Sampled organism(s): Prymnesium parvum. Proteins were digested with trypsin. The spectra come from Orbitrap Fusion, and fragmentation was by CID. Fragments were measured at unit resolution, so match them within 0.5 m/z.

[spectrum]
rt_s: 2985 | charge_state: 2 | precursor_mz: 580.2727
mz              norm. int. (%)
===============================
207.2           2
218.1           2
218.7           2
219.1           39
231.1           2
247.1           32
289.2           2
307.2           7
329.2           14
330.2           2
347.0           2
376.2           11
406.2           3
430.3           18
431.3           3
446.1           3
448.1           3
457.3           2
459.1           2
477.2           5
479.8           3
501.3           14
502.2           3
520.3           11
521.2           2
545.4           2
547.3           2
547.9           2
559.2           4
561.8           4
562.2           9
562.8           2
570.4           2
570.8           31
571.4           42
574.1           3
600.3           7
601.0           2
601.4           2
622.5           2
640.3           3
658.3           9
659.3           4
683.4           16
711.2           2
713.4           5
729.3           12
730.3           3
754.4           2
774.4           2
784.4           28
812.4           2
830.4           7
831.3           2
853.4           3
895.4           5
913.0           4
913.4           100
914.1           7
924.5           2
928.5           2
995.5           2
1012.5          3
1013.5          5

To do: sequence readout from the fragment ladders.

The precursor ion at m/z 580.2727 carries charge 2+, so its neutral mass is 1158.531 Da.

y series (read from the C-terminus; start 19.018, water plus a proton):
y2 307.2: +288.2 = a gap (could be C(+57.02) + K/Q, in either order)
y3 406.2: +99.0 = V
y4 520.3: +114.1 = N
y5 683.4: +163.1 = Y
y6 784.4: +101.0 = T
y7 913.4: +129.0 = E
y8 1012.5: +99.1 = V
From the last y ion to the whole peptide (MH+): 147.0 = F

b series, read from the N-terminus, starting from a proton (1.007):
b2 247.1: +246.1 = a gap (could be D + M, or F + V, or M(+15.99) + V, in either order)
b3 376.2: +129.1 = E
b4 477.2: +101.0 = T
b5 640.3: +163.1 = Y
b6 754.4: +114.1 = N
b7 853.4: +99.0 = V
b8 1013.5: +160.1 = C(+57.02)
(MH+ - H2O) less the final b ion: 128.0 = K/Q

So the match is FVETYNVC[+57.0215]K, and its mass works out to 1158.538 Da. These steps cannot tell K from Q.

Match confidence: high, 99%
Assignments: y2 at 307.2; y3 at 406.2; y4 at 520.3; y5 at 683.4; y6 at 784.4; y7 at 913.4; y8 at 1012.5; b2 at 247.1; b3 at 376.2; b4 at 477.2; b5 at 640.3; b6 at 754.4; b7 at 853.4; b8 at 1013.5; y2-H2O at 289.2; y7-H2O at 895.4; a2 at 219.1; prec-H2O^2 at 571.4; y4 iso1 at 521.2